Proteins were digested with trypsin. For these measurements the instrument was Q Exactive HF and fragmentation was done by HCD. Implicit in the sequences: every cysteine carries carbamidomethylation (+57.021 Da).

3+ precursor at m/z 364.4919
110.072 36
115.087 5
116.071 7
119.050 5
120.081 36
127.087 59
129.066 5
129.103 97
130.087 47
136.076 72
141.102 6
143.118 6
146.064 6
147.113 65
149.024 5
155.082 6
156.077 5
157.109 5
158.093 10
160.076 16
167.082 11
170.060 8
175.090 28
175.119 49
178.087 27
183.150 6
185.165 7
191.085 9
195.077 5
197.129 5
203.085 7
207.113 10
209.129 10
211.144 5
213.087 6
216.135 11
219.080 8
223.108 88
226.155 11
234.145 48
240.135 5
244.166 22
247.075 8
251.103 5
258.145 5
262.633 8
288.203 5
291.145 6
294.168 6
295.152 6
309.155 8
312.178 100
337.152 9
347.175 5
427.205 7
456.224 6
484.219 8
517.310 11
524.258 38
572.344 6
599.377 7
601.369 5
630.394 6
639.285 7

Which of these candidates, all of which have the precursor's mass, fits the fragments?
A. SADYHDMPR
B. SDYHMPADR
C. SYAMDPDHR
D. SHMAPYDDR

Result: C, SYAMDPDHR. Count the b and y ions that match: 1 for A, 1 for B, 7 for C and 1 for D.

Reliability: secure, 99%
Peak labels: 175.119 [y1], 312.178 [y2], 427.205 [y3], 524.258 [y4], 262.633 [y4²⁺], 639.285 [y5], 251.103 [b2], 157.109 [y1-H2O], 158.093 [y1-NH3], 294.168 [y2-H2O], 295.152 [y2-NH3], 223.108 [a2], 110.072 [immonium H], 136.076 [immonium Y]